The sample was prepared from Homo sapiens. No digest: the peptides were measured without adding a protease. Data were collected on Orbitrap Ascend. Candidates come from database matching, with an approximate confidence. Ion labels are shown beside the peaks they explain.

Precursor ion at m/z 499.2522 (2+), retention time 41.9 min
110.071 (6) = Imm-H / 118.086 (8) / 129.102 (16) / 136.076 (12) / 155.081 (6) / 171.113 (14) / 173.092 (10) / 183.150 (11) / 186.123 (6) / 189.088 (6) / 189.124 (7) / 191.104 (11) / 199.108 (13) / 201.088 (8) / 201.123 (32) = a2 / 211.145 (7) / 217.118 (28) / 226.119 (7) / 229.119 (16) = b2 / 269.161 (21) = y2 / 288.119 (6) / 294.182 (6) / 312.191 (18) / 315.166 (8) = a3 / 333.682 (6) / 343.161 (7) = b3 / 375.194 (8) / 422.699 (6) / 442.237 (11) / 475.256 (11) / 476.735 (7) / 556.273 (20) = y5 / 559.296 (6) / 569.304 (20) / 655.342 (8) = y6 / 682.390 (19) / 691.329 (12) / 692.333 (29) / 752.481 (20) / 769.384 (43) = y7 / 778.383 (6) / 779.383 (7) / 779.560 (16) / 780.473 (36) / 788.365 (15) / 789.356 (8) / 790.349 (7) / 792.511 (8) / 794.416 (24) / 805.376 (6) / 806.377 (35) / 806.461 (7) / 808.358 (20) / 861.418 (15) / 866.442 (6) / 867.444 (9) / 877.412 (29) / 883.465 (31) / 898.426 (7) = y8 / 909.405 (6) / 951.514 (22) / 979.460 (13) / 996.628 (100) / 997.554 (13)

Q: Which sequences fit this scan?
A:
1. VENVDATHI | 99%

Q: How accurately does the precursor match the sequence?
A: Calculated m/z: 499.2511; error: +2.2 ppm.

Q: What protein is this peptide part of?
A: Coagulation factor XIII A chain (F13A1, P00488), residues 453 to 461.

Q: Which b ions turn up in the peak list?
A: b2 and b3.